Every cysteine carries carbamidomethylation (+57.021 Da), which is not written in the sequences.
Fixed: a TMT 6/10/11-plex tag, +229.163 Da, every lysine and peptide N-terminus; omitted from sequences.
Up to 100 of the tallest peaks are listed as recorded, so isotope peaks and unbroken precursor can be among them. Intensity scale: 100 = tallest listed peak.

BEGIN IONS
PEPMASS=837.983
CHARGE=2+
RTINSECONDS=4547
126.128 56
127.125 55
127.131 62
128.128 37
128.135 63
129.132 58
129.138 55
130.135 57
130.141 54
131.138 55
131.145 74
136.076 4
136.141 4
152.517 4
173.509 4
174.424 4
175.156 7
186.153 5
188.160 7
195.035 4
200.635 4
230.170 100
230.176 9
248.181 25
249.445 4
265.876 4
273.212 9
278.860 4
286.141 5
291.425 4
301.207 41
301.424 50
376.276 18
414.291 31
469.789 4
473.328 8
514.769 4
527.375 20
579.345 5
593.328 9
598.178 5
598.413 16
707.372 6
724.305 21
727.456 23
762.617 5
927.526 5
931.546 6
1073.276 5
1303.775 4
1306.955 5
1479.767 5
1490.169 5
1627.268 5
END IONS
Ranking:
* ALLAEIQNGCK (prob. 0.99)
Modified residues: only the fixed ones | Bonds covered: 8 of 10 | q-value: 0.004 | Protein's organism: Mus musculus | Measured neutral mass: 1673.951 Da | Order not shown by the fragments: I6-Q7, G9-C10
Peak assignments: 376.28 y1, 593.33 y3, 707.37 y4, 301.21 b1, 414.29 b2, 527.38 b3, 598.41 b4, 727.46 b5, 273.21 a1, 230.17 tag ion, 126.13 tag reporter, 127.13 tag reporter, 127.13 tag reporter, 128.13 tag reporter, 128.14 tag reporter, 129.13 tag reporter, 129.14 tag reporter, 130.14 tag reporter, 130.14 tag reporter, 131.14 tag reporter, 131.15 tag reporter

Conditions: Organism(s): Mus musculus. Experimental condition: run type: fraction series; material: hippocampus; time: 12 months of age; extract: RIPA-insoluble fraction (8 M urea, 2% SDS); tmt mix: wild type and N40K transgenic; fraction: 28. Digested with trypsin. Run on Q Exactive HF, fragmented with HCD.